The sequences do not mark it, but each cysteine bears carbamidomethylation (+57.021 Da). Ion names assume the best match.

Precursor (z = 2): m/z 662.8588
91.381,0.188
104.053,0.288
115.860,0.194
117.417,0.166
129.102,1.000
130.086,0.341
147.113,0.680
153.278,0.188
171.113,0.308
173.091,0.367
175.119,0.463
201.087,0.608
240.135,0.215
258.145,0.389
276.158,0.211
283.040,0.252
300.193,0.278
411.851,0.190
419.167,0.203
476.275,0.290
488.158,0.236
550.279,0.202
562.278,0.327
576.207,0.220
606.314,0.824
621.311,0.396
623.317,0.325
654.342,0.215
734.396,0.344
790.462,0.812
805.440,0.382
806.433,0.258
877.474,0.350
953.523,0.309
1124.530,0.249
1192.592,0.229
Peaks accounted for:
147.113: y1 +K
276.158: y2 +E
476.275: y4 +TV
790.462: y7 +SVK
953.523: y8 +Y
606.314: y11 2+ +GSN
171.113: b2 +IG
258.145: b3 +S
129.102: y1-H2O
130.086: y1-NH3
240.135: b3-H2O
654.342: p-NH3 2+
Top candidate: IGSNYSVKTVEK (confident, 99%)
Formula: C58H97N15O20
Monoisotopic mass: 1323.7034 Da
Precursor mass error: -0.3 ppm
Bonds covered: 8 of 11
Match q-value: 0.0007
Order taken from the database: S6-K8, T9-V10
Likely co-fragmented peptide: AEMDAAIASCKR (2+), giving y1 175.119, b2 201.087, y4 550.279, y5 621.311, y6 734.396, y7 805.440

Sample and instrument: The study covers Homo sapiens and Mus musculus. The digestion used trypsin. What were the spectra measured on? Q Exactive.